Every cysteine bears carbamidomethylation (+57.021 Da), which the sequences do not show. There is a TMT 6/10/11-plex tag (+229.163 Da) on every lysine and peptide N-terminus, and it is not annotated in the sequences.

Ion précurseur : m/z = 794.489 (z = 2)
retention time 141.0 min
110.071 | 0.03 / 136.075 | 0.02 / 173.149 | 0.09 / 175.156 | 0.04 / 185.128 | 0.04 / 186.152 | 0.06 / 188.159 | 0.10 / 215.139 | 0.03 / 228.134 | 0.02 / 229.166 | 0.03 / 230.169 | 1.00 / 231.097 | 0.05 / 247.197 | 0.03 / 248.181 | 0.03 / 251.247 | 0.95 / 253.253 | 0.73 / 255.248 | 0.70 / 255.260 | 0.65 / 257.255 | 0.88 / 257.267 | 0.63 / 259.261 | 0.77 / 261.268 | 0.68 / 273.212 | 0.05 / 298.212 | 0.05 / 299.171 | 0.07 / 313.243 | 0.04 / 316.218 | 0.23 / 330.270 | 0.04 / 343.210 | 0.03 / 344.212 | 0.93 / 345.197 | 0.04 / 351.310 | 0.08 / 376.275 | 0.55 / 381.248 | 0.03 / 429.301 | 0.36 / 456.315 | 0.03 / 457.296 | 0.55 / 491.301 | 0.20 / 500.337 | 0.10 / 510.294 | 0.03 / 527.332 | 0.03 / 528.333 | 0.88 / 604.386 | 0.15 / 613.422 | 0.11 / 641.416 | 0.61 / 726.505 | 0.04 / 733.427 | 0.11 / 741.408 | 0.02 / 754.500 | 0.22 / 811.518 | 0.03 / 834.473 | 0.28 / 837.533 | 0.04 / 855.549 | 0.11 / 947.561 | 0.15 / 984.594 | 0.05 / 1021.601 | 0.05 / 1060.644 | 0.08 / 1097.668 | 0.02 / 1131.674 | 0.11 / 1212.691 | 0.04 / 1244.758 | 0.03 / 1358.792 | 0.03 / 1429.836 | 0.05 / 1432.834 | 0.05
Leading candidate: NIALITEIDK
Confidence: 99%
Close rivals: none in contention
Bond coverage: 9 of 9 | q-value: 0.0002
Marked peaks: y1 376.275, y2 491.301, y3 604.386, y4 733.427, y5 834.473, y6 947.561, y7 1060.644, y8 1131.674, y9 1244.758, b1 344.212, b2 457.296, b3 528.333, b4 641.416, b5 754.500, b6 855.549, b7 984.594, b8 1097.668, b9 1212.691, b6-H2O 837.533, a1 316.218, a2 429.301, a3 500.337, a4 613.422, a5 726.505, IA internal 185.128, IT internal 215.139, TE internal 231.097, IAL internal 298.212, tag ion 230.169

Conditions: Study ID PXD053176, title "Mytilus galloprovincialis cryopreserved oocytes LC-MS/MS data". The sample originates from Mytilus galloprovincialis. Sample conditions: material: oocytes; multiplexed conditions: seawater control, DMSO 1.5 M, ethylene glycol 1.5 M, each cryoprotectant with flash freezing or monitored slow freezing; fraction: 5. The sample was digested using trypsin. Acquisition was done on LTQ Orbitrap Elite.